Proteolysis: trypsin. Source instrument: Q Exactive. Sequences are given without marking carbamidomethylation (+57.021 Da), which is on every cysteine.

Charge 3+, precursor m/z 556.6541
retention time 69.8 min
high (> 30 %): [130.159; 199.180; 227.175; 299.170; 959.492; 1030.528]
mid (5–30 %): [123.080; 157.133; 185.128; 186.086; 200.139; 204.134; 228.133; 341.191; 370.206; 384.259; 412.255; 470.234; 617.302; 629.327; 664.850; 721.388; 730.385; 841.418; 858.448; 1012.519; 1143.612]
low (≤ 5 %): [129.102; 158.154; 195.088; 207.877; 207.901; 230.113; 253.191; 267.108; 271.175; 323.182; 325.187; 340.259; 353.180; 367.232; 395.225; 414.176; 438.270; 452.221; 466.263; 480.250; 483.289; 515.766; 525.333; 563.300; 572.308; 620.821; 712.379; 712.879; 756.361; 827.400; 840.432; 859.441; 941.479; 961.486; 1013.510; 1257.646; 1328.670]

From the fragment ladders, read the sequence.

At charge 3+, a precursor m/z of 556.6541 gives a neutral mass of 1666.940 Da.

y series, C-terminal end first, starting from the mass of water plus a proton (19.018):
y2 204.134: +185.116 = a mass that would fit G + K
y3 341.191: +137.057 = H
y4 470.234: +129.043 = E
y5 617.302: +147.068 = F
y6 730.385: +113.083 = L/I
y7 858.448: +128.063 = Q
y8 959.492: +101.044 = T
y9 1030.528: +71.036 = A
y10 1143.612: +113.084 = L/I
y11 1257.646: +114.034 = N
What remains between the final y ion and the whole peptide (MH+)? 410.30 = an unread stretch

From a start of one proton (1.007), the b ions read from the N-terminal end:
b2 227.175: +226.168 = possibly L/I + L/I
b3 340.259: +113.084 = L/I
b5 525.333: +185.074 = a mass that would fit A + N, or G + Q

Joining the ladders at b 340.259 and y 1257.646: 71.05 = A

Together the steps give [226.168]LANLATQLFEH[185.116], with each open stretch written as its mass. Each L may be isoleucine.

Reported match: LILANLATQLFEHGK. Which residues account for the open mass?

- LI: calculated 226.168, observed 226.168
- GK: calculated 185.116, observed 185.116
Whole peptide: calculated 1666.941 Da, measured 1666.940.

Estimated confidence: 99%
Peak annotations: 129.102 is y1-H2O+ | 157.133 is internal-LA-CO | 185.128 is internal-LA | 186.086 is internal-AN | 195.088 is internal-HG | 199.180 is a2+ | 200.139 is internal-NL-CO | 204.134 is y2+ | 227.175 is b2+ | 228.133 is internal-NL | 230.113 is internal-TQ | 267.108 is internal-EH | 299.170 is internal-LAN | 323.182 is y3-H2O+ | 340.259 is b3+ | 341.191 is y3+ | 370.206 is internal-ANLA | 412.255 is internal-ILAN | 414.176 is internal-FEH | 452.221 is y4-H2O+ | 470.234 is y4+ | 480.250 is y8++ | 515.766 is y9++ | 525.333 is b5+ | 563.300 is y10-H2O++ | 572.308 is y10++ | 617.302 is y5+ | 620.821 is y11-NH3++ | 629.327 is y11++ | 664.850 is y12++ | 712.379 is y6-H2O+ | 712.879 is y13-NH3++ | 721.388 is y13++ | 730.385 is y6+ | 840.432 is y7-H2O+ | 841.418 is y7-NH3+ | 858.448 is y7+ | 941.479 is y8-H2O+ | 959.492 is y8+ | 1012.519 is y9-H2O+ | 1013.510 is y9-NH3+ | 1030.528 is y9+ | 1143.612 is y10+ | 1257.646 is y11+